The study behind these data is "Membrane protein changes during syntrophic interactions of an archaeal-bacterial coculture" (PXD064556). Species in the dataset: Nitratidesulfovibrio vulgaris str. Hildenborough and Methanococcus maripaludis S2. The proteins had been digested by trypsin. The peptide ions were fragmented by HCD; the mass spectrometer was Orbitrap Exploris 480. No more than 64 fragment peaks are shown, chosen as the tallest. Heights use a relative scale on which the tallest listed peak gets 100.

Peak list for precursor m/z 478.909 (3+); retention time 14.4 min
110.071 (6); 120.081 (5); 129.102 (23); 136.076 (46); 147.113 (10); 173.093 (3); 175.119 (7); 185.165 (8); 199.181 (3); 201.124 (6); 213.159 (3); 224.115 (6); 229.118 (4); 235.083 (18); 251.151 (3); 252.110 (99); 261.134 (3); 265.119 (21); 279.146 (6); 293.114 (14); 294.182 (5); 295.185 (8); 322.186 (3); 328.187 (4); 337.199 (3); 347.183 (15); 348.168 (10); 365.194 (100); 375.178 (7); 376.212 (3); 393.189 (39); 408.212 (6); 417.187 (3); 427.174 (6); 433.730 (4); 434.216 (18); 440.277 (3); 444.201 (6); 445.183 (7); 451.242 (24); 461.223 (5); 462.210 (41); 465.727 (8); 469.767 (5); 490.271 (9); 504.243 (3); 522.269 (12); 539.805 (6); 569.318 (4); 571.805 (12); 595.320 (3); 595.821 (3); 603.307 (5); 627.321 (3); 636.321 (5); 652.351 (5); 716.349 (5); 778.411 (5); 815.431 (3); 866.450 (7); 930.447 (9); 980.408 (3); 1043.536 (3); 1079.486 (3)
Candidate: YEVLDVM(+15.99)EHKR, 0.99
Chemical formula: C62H99N17O20S | Matched intensity: 28% | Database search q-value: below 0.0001 | From protein: Fructose-1,6-bisphosphate aldolase/phosphatase (fbp, Q6M0F4) | Position in protein: 168-178 | Organism: Methanococcus maripaludis | Order taken from the database: H9-K10
Ions assigned:
immonium H 110.071
immonium Y 136.076
y1 175.119
a2 265.119
b2 293.114
int VLD 328.187
y6-64^2 376.212
y6^2 408.212
y7-64^2 433.730
y3 440.277
y7^2 465.727
y8-64^2 490.271
y8^2 522.269
y9-64^2 539.805
y4 569.318
y9^2 571.805
y10-18^2 627.321
y10^2 636.321
y5-64 652.351
y5 716.349
y6 815.431
y7-64 866.450
y7 930.447
y8 1043.536